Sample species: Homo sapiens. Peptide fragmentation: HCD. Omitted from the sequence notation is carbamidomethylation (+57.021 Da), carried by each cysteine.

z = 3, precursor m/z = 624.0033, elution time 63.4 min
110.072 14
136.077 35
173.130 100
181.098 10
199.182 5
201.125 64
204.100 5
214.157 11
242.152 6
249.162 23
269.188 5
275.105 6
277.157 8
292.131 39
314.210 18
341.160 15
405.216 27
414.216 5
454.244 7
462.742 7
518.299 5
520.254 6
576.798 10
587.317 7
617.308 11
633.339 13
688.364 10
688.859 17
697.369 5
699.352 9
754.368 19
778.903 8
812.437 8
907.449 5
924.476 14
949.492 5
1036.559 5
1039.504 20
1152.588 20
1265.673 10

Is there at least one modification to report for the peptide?
No reportable modification.

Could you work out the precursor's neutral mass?
1868.988 Da [(m/z − 1.00728) × 3].

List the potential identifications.
SLLYQILDGIHYLHAN
Reliability: 99%
Other candidates: none

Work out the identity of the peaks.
{"110.072": "H immonium", "136.077": "Y immonium", "173.130": "a2", "201.125": "b2", "204.100": "y2", "214.157": "internal-QI-CO", "242.152": "internal-QI", "249.162": "internal-LY-CO", "277.157": "internal-LY", "292.131": "internal-YQ", "314.210": "b3", "341.160": "y3", "405.216": "internal-LYQ", "414.216": "internal-IHY", "454.244": "y4", "462.742": "y8++", "518.299": "internal-LLYQ", "520.254": "y9++", "576.798": "y10++", "617.308": "y5", "633.339": "y11++", "688.364": "y12-H2O++", "688.859": "y12-NH3++", "697.369": "y12++", "754.368": "y6", "778.903": "y13++", "907.449": "y8-NH3", "924.476": "y8", "1039.504": "y9", "1152.588": "y10", "1265.673": "y11"}

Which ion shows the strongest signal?
Identity of m/z 173.130: a2 - the first 2 residues (SL), charge 1+, minus CO.

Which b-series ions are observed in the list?
b2 and b3.

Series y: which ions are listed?
y2, y3, y4, y5, y6, y8, y9, y10, y11, y12 and y13.

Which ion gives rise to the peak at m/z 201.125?
The peak at m/z 201.125 belongs to b2, i.e. the first 2 residues (SL), charge 1+.